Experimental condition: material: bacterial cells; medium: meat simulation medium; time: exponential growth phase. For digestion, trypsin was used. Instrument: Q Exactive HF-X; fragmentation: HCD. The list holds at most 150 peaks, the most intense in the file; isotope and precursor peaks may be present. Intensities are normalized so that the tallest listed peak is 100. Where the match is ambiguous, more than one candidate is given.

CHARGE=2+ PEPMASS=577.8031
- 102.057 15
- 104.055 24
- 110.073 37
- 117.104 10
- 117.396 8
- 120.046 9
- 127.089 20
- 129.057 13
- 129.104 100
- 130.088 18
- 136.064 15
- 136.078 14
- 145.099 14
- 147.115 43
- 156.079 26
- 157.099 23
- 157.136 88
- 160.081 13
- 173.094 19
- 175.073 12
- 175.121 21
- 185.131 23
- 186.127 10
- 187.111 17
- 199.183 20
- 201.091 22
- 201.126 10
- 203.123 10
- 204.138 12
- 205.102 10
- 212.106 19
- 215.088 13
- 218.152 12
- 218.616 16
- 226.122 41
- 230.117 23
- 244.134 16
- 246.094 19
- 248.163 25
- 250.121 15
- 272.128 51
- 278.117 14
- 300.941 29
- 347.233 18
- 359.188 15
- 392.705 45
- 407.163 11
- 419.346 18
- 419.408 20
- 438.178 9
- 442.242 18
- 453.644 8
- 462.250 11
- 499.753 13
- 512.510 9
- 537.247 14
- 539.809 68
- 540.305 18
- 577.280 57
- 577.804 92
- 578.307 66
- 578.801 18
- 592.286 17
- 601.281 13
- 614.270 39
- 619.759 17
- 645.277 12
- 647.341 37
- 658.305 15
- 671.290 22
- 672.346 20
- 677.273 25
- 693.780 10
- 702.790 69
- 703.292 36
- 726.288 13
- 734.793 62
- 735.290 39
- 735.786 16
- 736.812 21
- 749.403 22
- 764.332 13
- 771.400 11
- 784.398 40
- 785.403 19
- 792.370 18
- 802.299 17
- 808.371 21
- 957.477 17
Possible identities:
#1 GVDVHGQDVTK - 0.99
Modified residues: none
Elemental formula: C48H79N15O18
Precursor error: +16.4 ppm
Matched intensity: 32%
Backbone bonds with an ion: 7 of 10
Observed mass: 1153.592 Da
Termini: one end was not made by the enzyme
Matched peaks: 110.073: immonium H, 129.104: a2+, 130.088: y1-NH3+, 147.115: y1+, 157.099: b2+, 244.134: a3+, 248.163: y2+, 272.128: b3+, 347.233: y3+, 392.705: y7++, 438.178: int. HGQD, 442.242: y8++, 499.753: y9++, 577.804: parent++, 578.307: parent++ isotope, 647.341: y6+, 784.398: y7+, 785.403: y7+ isotope, 808.371: b8+